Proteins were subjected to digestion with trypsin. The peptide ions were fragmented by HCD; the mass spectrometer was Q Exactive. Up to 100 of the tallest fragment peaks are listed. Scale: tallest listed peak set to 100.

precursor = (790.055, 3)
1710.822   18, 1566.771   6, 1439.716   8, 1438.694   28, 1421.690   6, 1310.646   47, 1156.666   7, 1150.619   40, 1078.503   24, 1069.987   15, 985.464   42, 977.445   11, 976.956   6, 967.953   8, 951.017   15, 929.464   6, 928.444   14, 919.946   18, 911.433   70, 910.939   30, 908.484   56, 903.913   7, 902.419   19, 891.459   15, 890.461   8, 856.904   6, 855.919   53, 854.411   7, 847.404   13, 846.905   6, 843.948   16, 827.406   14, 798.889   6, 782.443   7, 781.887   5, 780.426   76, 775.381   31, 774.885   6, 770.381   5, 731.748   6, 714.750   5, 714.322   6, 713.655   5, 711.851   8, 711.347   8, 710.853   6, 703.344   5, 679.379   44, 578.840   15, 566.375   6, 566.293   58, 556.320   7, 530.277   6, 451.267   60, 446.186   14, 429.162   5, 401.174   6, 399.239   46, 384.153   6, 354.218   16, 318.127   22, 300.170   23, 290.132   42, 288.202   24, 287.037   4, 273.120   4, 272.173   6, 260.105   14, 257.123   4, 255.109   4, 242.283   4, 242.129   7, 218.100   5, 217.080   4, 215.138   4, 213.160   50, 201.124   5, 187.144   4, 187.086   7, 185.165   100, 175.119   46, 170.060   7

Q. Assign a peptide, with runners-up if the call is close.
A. {"VLWMQGSQQC[Carbamidomethyl]K[GG]QTLDYLR": "99%"}

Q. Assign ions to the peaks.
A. a2 185.165, y6 780.426, y14-NH3++ 911.433, y3 451.267, y4 566.293, y7 908.484, y13++ 855.919, b2 213.160, y9 1310.646, y1 175.119, b3 399.239, y5 679.379, int WM-CO 290.132, y15++ 985.464, y8 1150.619, y11-NH3++ 775.381, y14-H2O++ 910.939, y16++ 1078.503, y2 288.202, int LW 300.170, int WM 318.127, y13 1710.822, y14++ 919.946, y7-NH3 891.459, y16-NH3++ 1069.987, y12++ 827.406, int WMQ 446.186, int MQ 260.105, y13-NH3++ 847.404, y10-NH3++ M+1 711.851, y10-NH3++ 711.347, int LW-CO 272.173, y15-NH3++ 976.956, y10-NH3 1421.690, y10-H2O++ 710.853, y11 1566.771, y13-H2O++ 846.905, b4 530.277, y11-H2O++ 774.885, int QGS 273.120, int TL-CO 187.144, int QGS-H2O 255.109, int TL 215.138, int QQ 257.123

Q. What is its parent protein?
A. Thioredoxin-interacting protein (Txnip, Q8BG60), residues 54 to 71.

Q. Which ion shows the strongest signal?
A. m/z 185.165 is due to a2, that is, the first 2 residues (VL), charge 1+, minus CO.

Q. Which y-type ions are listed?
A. y1, y2, y3, y4, y5, y6, y7, y8, y9, y11, y12, y13, y14, y15 and y16.